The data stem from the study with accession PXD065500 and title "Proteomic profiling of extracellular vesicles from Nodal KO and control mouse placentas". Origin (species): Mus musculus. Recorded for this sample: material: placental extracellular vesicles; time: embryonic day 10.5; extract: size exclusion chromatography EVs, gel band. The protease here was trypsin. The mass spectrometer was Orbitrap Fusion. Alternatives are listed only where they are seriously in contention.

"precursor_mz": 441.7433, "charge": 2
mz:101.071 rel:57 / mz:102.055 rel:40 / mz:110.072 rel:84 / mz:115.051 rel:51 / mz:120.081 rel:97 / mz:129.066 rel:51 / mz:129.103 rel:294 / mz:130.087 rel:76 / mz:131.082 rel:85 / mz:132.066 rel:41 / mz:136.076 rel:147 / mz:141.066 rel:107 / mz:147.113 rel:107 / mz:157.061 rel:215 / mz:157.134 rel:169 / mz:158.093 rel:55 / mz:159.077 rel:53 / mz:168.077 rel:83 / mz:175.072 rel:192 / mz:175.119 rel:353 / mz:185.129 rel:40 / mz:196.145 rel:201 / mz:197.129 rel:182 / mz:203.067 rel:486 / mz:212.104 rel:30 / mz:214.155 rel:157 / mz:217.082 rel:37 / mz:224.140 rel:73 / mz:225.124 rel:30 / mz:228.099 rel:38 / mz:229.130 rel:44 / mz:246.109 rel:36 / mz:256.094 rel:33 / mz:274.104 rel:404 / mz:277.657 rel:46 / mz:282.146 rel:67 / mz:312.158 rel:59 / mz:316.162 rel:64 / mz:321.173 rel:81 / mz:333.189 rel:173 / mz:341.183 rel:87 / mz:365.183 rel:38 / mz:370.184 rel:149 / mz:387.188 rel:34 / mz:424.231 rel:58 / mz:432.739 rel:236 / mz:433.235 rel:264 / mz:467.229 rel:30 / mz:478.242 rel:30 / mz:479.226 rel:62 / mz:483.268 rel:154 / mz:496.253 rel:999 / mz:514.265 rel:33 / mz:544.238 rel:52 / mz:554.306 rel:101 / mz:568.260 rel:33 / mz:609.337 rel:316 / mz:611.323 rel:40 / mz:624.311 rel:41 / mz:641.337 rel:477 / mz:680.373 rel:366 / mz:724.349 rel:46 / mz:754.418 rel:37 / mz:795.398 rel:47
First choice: SEVAAHLR
ID confidence: more likely than not, 80%
Also possible: QLESIHR (less likely, 15%)
Another sequence also explains some of the peaks.
Measured neutral mass: 881.472 Da
Assignments (top candidate): 102.06 [immonium E] | 110.07 [immonium H] | 158.09 [y1-NH3] | 175.12 [y1] | 217.08 [b2] | 316.16 [b3] | 387.19 [b4] | 432.74 [precursor-H2O++] | 433.24 [precursor-NH3++]
Apparently also in the isolation window: SDAIYSAR, charge 2, m/z 441.72; its peaks: 203.07 [b2] | 274.10 [b3] | 333.19 [y3] | 496.25 [y4] | 609.34 [y5] | 680.37 [y6] | 795.40 [y7]